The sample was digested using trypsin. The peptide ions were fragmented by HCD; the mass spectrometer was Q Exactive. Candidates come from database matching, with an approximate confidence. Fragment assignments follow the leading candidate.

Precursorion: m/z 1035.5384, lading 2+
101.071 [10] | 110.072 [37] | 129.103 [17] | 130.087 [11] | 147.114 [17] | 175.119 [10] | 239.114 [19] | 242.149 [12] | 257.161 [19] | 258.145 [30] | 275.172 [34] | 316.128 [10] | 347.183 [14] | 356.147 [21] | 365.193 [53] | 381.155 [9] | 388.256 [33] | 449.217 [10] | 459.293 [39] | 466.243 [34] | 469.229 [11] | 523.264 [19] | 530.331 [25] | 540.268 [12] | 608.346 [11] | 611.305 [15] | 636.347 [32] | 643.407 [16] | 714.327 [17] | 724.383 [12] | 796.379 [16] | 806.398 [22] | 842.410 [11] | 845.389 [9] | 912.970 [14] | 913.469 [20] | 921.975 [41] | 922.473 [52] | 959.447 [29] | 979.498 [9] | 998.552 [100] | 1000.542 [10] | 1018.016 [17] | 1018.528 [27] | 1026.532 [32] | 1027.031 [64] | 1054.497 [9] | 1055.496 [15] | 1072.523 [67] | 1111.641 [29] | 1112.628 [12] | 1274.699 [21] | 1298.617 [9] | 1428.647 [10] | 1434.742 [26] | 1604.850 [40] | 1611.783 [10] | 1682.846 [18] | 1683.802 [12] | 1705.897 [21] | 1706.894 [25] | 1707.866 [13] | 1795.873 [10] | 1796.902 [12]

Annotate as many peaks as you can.
147.114 -> y1, 275.172 -> y2, 388.256 -> y3, 459.293 -> y4, 530.331 -> y5, 643.407 -> y6, 998.552 -> y9, 1111.641 -> y10, 1274.699 -> y11, 1434.742 -> y12, 1604.850 -> y14, 1705.897 -> y15, 921.975 -> y16 2+, 365.193 -> b3, 466.243 -> b4, 523.264 -> b5, 636.347 -> b6, 796.379 -> b7, 959.447 -> b8, 1072.523 -> b9, 1298.617 -> b11, 714.327 -> b12 2+, 1611.783 -> b14, 806.398 -> b14 2+, 1682.846 -> b15, 129.103 -> y1-H2O, 130.087 -> y1-NH3, 257.161 -> y2-H2O, 258.145 -> y2-NH3, 912.970 -> y16-H2O 2+, 913.469 -> y16-NH3 2+, 347.183 -> b3-H2O, 449.217 -> b4-NH3, 1055.496 -> b9-NH3, 1026.532 -> p-H2O 2+, 1027.031 -> p-NH3 2+, 239.114 -> internal HT, 242.149 -> internal LQ, 356.147 -> internal PEE, 469.229 -> internal LPEE, 540.268 -> internal PEELA, 611.305 -> internal PEELAA, 101.071 -> imm(Q), 110.072 -> imm(H), 922.473 -> y16 2+ isotope, 1706.894 -> y15 isotope

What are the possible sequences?
LNHTGLC[+57.0215]YLPEELAALQK, probability 99%

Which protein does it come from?
Protein flightless-1 homolog (RCJMB04_5c11, Q5ZLR0, Gallus gallus), residues 40 to 57 (shared; other genes: 1).

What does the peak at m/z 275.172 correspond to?
That's y2 at m/z 275.172, in other words the last 2 residues (QK), charge 1+.